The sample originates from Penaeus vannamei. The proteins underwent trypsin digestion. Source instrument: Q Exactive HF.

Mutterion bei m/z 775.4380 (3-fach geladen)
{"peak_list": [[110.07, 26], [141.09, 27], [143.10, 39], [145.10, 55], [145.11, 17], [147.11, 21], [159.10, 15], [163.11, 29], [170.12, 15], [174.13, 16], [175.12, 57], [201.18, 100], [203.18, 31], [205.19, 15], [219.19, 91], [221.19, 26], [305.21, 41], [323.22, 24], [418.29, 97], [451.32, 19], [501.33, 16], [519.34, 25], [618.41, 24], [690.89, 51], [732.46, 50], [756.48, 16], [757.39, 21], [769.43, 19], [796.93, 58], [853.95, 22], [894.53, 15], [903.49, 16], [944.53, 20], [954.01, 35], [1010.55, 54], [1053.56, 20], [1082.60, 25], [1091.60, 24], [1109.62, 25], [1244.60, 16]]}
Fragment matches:
y1 175.12
b1 418.29
b2-H2O 501.33
b2 519.34
b3 618.41
y10++ 690.89
b4 732.46
precursor-H2O+++ 769.43
y12++ 796.93
y13++ 853.95
y5 894.53
y14++ 903.49
b6 944.53
y15++ 954.01
y7-H2O 1091.60
y7 1109.62
Putative IDs:
  [+304.2054]-LTVNPDTGLSQSEAK[+304.2054]R (prob. 99%)
Calculated mass: 2323.2957 Da
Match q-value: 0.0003
Neutral mass: 2323.292 Da
Residues whose order the peaks leave open: P5-D6, T7-L9, S10-Q11, S12-K15